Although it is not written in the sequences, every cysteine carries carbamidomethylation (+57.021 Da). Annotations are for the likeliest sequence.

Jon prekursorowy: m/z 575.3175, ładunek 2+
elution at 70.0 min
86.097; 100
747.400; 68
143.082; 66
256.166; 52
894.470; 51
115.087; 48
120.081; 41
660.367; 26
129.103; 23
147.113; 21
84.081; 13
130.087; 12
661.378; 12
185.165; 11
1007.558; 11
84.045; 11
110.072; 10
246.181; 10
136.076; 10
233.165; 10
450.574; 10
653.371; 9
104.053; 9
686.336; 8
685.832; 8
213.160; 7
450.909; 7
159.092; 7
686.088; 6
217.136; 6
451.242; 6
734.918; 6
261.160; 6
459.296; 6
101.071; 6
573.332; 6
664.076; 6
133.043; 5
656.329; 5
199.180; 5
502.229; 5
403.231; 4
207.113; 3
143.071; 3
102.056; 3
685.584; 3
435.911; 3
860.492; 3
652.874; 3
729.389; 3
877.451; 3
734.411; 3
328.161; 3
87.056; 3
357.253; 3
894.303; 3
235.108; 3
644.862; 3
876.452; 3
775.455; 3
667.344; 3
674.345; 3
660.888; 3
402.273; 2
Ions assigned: y1+ +K (147.113) | y2+ +V (246.181) | y4+ +GV (402.273) | y5+ +G (459.296) | y6+ +N (573.332) | y7+ +S (660.367) | y8+ +S (747.400) | y9+ +F (894.470) | y10+ +L (1007.558) | b1+ +(+43.01)-V (143.082) | b2+ +L (256.166) | b3+ +F (403.231) | y1-H2O+ (129.103) | y1-NH3+ (130.087) | y8-H2O+ (729.389) | y9-H2O+ (876.452) | y9-NH3+ (877.451) | a1+ (115.087) | internal-FS-CO (207.113) | internal-LF-CO (233.165) | internal-FS (235.108) | internal-LF (261.160) | internal-NGGV (328.161) | K-NH3 immonium (84.081) | L/I immonium (86.097) | N immonium (87.056) | F immonium (120.081)
Proposed sequence: (+43.01)-VLFSSNGGVVK (confidence 0.99)
Modifications: carbamylation on the N-terminus
Molecular formula: C51H84N14O16
Error: +1.3 ppm
Organism: Homo sapiens
Precursor neutral mass: 1148.620 Da
Order not shown by the fragments: G8-V9

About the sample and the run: Sample from Homo sapiens. Sample conditions: strain: U2OS; treatment: untreated; time: 0 h; extract: His10-SUMO-2 conjugate purification (denaturing). Proteins were subjected to digestion with trypsin. Ion dissociation was performed by HCD.